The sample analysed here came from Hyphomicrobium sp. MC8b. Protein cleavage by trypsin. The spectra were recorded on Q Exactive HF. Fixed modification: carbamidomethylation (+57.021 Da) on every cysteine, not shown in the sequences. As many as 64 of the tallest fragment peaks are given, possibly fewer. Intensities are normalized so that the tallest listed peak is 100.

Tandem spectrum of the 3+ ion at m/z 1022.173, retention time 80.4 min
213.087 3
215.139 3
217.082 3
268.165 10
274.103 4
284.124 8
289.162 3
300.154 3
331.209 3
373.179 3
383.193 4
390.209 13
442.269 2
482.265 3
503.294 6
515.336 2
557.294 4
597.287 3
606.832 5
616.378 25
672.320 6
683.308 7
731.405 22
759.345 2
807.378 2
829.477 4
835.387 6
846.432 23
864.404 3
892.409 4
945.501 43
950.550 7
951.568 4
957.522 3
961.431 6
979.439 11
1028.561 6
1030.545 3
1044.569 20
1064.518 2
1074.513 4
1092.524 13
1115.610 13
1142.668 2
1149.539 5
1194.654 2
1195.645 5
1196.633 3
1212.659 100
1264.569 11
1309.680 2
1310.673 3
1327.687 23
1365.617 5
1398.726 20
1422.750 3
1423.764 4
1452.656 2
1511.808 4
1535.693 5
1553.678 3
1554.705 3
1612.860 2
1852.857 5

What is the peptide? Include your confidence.
KIAEDDFGSLGDTSTLSDPAVVDDLITNR (near certain, 99%)

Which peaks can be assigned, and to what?
y2 289.162 | y3 390.209 | y4 503.294 | y5 616.378 | y6 731.405 | y7 846.432 | y8 945.501 | y9 1044.569 | y10 1115.610 | y11 1212.659 | y11(2+) 606.832 | y12 1327.687 | b4 442.269 | b5 557.294 | b6 672.320 | b18 1852.857 | y3-17 373.179 | y11-18 1194.654 | y12-18 1309.680 | internal DP 213.087 | internal TL 215.139 | internal DT 217.082 | internal PAV 268.165 | internal GDT 274.103 | internal DPA 284.124 | internal DPAV 383.193 | internal PAVVD 482.265 | internal PAVVDD 597.287 | y12-18 isotope 1310.673

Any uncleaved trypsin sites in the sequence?
The sequence shows 1: after K1.

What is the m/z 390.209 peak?
The ion y3 gives the peak at m/z 390.209; it corresponds to the last 3 residues (TNR), charge 1+.